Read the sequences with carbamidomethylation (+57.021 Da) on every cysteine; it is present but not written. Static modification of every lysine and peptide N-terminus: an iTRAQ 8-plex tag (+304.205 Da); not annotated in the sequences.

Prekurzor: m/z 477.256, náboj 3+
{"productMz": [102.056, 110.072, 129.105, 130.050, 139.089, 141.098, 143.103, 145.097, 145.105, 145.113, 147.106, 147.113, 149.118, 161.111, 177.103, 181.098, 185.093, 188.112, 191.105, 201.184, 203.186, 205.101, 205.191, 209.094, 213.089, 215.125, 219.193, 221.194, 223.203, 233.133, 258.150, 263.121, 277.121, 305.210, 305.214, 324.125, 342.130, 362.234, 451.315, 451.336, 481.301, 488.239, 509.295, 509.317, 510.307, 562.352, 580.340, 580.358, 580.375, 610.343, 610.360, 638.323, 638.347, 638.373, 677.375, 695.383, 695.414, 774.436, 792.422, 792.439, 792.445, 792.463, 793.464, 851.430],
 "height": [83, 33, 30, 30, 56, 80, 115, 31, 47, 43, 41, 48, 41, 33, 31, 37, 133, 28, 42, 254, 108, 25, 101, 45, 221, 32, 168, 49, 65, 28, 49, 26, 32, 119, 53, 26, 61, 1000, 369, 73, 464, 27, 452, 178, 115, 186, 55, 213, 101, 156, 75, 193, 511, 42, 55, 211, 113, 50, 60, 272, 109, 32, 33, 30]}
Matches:
  GFEPDEK: 99%
PTMs: only the fixed ones; Calculated mass: 1428.7710 Da; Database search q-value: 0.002
Fragment annotation:
- immonium E, 102.056
- tag ion, 305.210
- int(EPD), 342.130
- b1, 362.234
- y1, 451.315
- a2, 481.301
- b2, 509.295
- y2-H2O, 562.352
- y2, 580.358
- a3, 610.343
- b3, 638.347
- y3-H2O, 677.375
- y3, 695.383
- y4-H2O, 774.436
- y4, 792.439

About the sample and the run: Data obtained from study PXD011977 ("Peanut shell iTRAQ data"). Species of origin: Arachis hypogaea. Conditions of this sample: run type: fraction series; material: shell; extract: high-pH reversed-phase peptide fraction; itraq channels: mixed treatment conditions. Proteolysis was carried out with trypsin. Mass spectrometer used: TripleTOF 5600.